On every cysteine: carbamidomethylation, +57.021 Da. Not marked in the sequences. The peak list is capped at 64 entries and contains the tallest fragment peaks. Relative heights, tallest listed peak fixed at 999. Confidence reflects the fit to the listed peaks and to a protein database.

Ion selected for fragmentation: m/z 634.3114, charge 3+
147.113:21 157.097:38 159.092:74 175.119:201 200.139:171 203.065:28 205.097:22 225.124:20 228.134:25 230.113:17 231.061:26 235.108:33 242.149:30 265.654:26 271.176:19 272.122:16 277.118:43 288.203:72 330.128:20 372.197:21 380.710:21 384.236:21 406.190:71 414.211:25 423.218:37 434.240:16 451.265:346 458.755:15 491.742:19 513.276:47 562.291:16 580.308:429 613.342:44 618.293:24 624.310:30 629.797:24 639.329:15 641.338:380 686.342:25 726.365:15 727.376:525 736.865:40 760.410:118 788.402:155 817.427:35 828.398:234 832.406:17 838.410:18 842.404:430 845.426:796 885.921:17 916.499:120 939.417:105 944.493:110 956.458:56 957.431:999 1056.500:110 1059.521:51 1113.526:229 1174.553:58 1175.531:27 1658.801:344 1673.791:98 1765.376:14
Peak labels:
- y1 +R, 175.119
- y2 +L, 288.203
- y3 +Y, 451.265
- y4 +E, 580.308
- y5 +F, 727.376
- y6 +N[Deamidated], 842.404
- y7 +D, 957.431
- y8 +V, 1056.500
- y9 +G, 1113.526
- y13, 1673.791
- b2 +NL, 228.134
- b3 +R, 384.236
- b4 +E, 513.276
- b5 +Q, 641.338
- b6 +F, 788.402
- b7 +G, 845.426
- b7^2, 423.218
- b8 +V, 944.493
- b9 +D, 1059.521
- b10 +N[Deamidated], 1174.553
- y2-NH3, 271.176
- y3-NH3, 434.240
- y7-H2O, 939.417
- b5-NH3, 624.310
- b7-NH3, 828.398
- b7-H2O^2, 414.211
- a2, 200.139
- a5, 613.342
- a6, 760.410
- a7, 817.427
- a8, 916.499
- GV internal, 157.097
- DN[Deamidated]-CO internal, 203.065
- FG internal, 205.097
- DN[Deamidated] internal, 231.061
- GVD internal, 272.122
- FE internal, 277.118
- VDN[Deamidated] internal, 330.128
Peptide: NLREQFGVDN[Deamidated]FEYLR (secure, 99%)
Calculated monoisotopic mass: 1899.9115 Da | Precursor mass error: +0.4 ppm | Share of listed intensity explained: 86% | Backbone bonds with an ion: 13 of 14 | Protein match: 1-phosphatidylinositol-5-phosphate 4-kinase (ppk-2, Q9BL73) | Organism: Caenorhabditis elegans | Residues whose order the peaks leave open: N1-L2

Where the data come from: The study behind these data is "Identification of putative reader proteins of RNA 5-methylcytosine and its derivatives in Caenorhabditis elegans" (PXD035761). Organism: Caenorhabditis elegans. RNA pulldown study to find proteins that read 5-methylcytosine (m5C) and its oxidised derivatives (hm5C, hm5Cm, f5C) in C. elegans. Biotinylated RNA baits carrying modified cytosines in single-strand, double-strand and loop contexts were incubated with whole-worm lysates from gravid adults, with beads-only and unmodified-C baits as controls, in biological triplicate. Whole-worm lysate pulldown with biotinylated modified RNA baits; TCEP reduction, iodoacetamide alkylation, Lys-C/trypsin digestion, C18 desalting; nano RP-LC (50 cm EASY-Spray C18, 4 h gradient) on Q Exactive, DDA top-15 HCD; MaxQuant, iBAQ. Conditions of this sample: material: whole worm lysate, RNA bait pulldown; time: gravid adult; medium: NGM plates with E. coli HB101. Digested with trypsin. What were the spectra measured on? Q Exactive. Note that fragments of known charge are reported as if singly charged.